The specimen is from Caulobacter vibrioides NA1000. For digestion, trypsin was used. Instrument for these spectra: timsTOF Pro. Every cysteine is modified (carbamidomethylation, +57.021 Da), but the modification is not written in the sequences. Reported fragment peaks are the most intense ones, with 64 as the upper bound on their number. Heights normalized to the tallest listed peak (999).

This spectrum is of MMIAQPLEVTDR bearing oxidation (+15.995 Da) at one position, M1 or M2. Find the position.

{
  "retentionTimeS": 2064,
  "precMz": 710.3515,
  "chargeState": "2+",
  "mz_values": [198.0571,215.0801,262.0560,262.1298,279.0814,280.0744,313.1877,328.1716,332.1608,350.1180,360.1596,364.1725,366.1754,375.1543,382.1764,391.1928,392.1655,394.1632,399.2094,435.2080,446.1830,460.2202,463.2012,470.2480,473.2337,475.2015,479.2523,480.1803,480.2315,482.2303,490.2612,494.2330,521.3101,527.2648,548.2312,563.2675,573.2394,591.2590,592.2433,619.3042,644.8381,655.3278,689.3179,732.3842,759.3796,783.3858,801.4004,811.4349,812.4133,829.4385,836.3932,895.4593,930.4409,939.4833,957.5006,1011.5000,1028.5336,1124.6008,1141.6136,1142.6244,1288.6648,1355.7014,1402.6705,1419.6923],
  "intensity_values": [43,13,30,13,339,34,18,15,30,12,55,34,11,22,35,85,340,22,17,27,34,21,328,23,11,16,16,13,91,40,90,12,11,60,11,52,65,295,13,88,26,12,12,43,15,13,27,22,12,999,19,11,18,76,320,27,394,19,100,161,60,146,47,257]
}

The observation of y11^2+ at 644.8381 and y11 at 1288.6648 is consistent with M2 and inconsistent with M1. The modification resides on M2; written in full, MM(+15.99)IAQPLEVTDR.

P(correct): 0.90
Other possibilities: M(+15.99)MIAQPLEVTDR (prob. 0.05)
Peak annotations for the leading candidate: 279.0814 b2; 313.1877 internal IAQ; 332.1608 internal M(+15.99)IA; 364.1725 a3; 391.1928 y3; 392.1655 b3; 435.2080 a4; 460.2202 internal M(+15.99)IAQ; 463.2012 b4; 470.2480 y8-H2O^2+; 473.2337 y4-NH3; 479.2523 y8^2+; 490.2612 y4; 527.2648 b5-CH4SO; 563.2675 a5; 591.2590 b5; 619.3042 y5; 644.8381 y11^2+; 655.3278 internal PLEVTD; 732.3842 y6; 783.3858 b7-H2O; 801.4004 b7; 811.4349 y7-H2O; 812.4133 y7-NH3; 829.4385 y7; 930.4409 b8; 939.4833 y8-H2O; 957.5006 y8; 1011.5000 b9-H2O; 1028.5336 y9; 1124.6008 y10-NH3; 1141.6136 y10; 1288.6648 y11; 1419.6923 precursor